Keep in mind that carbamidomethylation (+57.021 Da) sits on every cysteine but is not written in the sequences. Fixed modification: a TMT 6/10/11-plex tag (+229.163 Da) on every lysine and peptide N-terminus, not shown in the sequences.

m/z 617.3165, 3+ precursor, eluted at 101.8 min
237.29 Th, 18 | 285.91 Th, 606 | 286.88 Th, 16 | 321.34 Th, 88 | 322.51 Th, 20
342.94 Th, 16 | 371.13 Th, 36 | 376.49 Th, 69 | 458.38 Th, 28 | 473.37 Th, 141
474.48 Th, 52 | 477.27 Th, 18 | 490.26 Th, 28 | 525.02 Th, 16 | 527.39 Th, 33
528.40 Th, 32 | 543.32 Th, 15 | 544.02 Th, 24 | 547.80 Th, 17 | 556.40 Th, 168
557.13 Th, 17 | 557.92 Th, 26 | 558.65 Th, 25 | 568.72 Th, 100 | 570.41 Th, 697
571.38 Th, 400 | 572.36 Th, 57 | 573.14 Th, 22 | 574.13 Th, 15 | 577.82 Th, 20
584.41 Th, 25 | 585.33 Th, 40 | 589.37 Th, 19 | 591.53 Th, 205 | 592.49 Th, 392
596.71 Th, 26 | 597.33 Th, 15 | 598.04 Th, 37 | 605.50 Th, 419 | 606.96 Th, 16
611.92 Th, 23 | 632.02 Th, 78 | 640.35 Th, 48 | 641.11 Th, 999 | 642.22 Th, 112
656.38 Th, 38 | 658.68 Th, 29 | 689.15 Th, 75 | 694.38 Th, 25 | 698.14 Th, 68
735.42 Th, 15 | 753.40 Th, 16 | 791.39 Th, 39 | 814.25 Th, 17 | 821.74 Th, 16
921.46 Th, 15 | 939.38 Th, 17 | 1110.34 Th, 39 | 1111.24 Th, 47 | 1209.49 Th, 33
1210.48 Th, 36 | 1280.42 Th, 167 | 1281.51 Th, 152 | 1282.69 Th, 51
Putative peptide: DLS[Phospho]PSEGDVAPPK
Chance of being right: 0.65
Competing matches: DLSPS[Phospho]EGDVAPPK (prob. 0.30)
The fragments leave the site open.
Protein's organism: Mus musculus
Marked peaks (best match):
641.11 → b10++ or y4
570.41 → y3
285.91 → y3++
605.50 → b9++
591.53 → b10-H3PO4++
1280.42 → b10
1281.51 → b10 isotope
473.37 → y2
321.34 → y4++
474.48 → y2 isotope
640.35 → b11-H3PO4++
1110.34 → b8
791.39 → b5-H2O
1209.49 → b9
527.39 → b3-H3PO4
458.38 → b2

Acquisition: Taxon: Mus musculus. Sample details: material: striatum; treatment: L-DOPA; extract: phosphopeptide enrichment (Fe-NTA). Proteins were proteolysed with trypsin. Recorded with CID fragmentation (instrument: Orbitrap Fusion). Fragment tolerance: 0.5 m/z.